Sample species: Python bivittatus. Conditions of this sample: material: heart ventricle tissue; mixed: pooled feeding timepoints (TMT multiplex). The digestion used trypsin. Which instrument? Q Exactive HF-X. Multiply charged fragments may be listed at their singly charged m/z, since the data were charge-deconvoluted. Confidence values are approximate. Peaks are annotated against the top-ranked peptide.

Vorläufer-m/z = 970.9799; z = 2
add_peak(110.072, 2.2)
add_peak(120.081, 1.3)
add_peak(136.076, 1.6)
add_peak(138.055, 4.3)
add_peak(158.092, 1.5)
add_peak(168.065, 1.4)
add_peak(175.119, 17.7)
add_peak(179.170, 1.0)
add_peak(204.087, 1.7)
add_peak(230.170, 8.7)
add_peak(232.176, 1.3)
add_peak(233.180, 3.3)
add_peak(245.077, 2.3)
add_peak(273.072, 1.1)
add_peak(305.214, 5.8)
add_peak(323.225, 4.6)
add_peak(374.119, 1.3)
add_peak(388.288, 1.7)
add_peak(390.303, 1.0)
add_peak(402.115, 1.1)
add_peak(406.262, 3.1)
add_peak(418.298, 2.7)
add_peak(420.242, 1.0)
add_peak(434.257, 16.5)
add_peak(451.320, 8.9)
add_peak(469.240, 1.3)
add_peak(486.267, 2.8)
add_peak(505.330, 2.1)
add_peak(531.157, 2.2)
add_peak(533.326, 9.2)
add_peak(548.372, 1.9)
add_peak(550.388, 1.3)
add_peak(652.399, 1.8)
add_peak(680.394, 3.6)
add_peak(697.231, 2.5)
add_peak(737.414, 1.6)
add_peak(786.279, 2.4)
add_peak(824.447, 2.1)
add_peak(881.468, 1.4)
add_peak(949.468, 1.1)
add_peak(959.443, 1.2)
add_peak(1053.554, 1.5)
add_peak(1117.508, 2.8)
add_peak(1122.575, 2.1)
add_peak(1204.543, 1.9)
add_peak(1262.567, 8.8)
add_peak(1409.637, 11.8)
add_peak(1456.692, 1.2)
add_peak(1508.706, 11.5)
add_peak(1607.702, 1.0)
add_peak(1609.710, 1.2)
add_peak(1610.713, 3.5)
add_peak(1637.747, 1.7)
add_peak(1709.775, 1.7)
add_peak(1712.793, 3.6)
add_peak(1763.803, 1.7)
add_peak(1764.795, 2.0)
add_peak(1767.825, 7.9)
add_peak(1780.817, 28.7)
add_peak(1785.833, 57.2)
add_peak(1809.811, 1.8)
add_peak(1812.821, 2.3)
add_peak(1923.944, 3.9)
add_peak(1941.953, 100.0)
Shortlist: no peptide assigned
Precursor neutral mass: 1939.945 Da